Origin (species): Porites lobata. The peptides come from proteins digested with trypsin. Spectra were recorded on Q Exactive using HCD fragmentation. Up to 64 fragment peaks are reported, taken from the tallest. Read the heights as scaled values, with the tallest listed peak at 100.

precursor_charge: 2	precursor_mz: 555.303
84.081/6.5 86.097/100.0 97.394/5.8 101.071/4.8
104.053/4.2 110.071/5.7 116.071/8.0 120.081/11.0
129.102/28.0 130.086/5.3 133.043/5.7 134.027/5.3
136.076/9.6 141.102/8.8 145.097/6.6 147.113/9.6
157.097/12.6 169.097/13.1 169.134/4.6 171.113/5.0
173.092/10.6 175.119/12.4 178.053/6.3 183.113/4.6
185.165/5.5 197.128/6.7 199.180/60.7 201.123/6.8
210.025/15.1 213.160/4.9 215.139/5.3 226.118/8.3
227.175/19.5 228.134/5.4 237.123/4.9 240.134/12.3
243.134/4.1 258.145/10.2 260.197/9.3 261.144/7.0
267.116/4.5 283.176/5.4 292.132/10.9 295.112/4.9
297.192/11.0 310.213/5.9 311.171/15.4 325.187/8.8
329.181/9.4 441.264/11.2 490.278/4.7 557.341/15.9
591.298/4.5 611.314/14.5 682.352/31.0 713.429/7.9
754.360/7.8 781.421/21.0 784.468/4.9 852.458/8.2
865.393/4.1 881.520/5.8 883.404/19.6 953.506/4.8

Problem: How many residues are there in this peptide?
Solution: Peptide length = 11 residues.

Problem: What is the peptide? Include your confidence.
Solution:
  GVTAVATTFSR (confident, 99%)

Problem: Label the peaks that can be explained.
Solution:
175.119,y1
611.314,y5
682.352,y6
781.421,y7
852.458,y8
953.506,y9
157.097,b2
258.145,b3
329.181,b4
240.134,b3-18
311.171,b4-18
129.102,a2
120.081,Imm-F

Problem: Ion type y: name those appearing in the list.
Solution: y1, y5, y6, y7, y8 and y9.

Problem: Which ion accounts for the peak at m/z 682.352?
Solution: Identity of m/z 682.352: y6 - the last 6 residues (ATTFSR), charge 1+.

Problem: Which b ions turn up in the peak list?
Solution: b2, b3 and b4.

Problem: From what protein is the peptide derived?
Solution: Cilia- and flagella-associated protein 52 (PLOB_00035883, A0ABN8P3G6), residues 455 to 465.